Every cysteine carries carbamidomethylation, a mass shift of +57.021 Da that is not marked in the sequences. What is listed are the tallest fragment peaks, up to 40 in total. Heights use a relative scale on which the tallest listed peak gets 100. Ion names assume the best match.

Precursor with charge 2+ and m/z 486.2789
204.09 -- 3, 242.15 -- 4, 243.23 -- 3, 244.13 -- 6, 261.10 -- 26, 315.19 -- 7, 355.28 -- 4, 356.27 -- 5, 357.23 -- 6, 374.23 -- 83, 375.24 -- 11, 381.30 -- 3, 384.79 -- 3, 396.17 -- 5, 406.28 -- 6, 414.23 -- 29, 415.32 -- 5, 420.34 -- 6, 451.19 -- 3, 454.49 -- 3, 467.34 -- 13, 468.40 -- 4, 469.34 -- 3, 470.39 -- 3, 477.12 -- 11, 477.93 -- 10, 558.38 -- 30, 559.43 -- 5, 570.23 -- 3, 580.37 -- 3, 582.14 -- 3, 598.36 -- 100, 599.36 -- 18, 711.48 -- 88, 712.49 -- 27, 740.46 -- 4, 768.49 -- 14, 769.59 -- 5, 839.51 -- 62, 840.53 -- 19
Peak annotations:
- y2, 204.09
- y3, 261.10
- y4, 374.23
- y6, 558.38
- b3, 315.19
- b4, 414.23
- b6, 598.36
- b7, 711.48
- b8, 768.49
- b9, 839.51
- y4-NH3, 357.23
- b4-H2O, 396.17
- b5-H2O, 467.34
- b6-H2O, 580.37
- a8, 740.46
- precursor-H2O++, 477.12
- y4 M+1, 375.24
- b4 M+1, 415.32
- y6 M+1, 559.43
- b6 M+1, 599.36
- b7 M+1, 712.49
- b8 M+1, 769.59
- b9 M+1, 840.53
Proposed peptide: KDAVAIIGAN (near certain, 99%)
Mods: none
Calculated monoisotopic mass: 970.5447 Da
Matched intensity: 89%
Bond coverage: 6 of 9
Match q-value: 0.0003
Source protein: NADH dehydrogenase-like protein YjlD (yjlD, P80861)
Protein positions: 351-360
Residues the ladder does not order: K1-A3, A5-I6

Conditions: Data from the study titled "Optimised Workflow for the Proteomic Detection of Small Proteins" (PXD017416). The sample originates from Bacillus subtilis subsp. subtilis str. 168. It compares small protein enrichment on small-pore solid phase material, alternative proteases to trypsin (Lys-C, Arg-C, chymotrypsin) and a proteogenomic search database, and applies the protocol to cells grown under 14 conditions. Sample conditions: strain: 168 trp+; material: cells (intracellular proteins); extract: Arg-C digest; method: LTQ Orbitrap Elite, CID. Protein cleavage by trypsin. Dissociation method: CID. The fragment scans are low resolution (about ±0.5 m/z).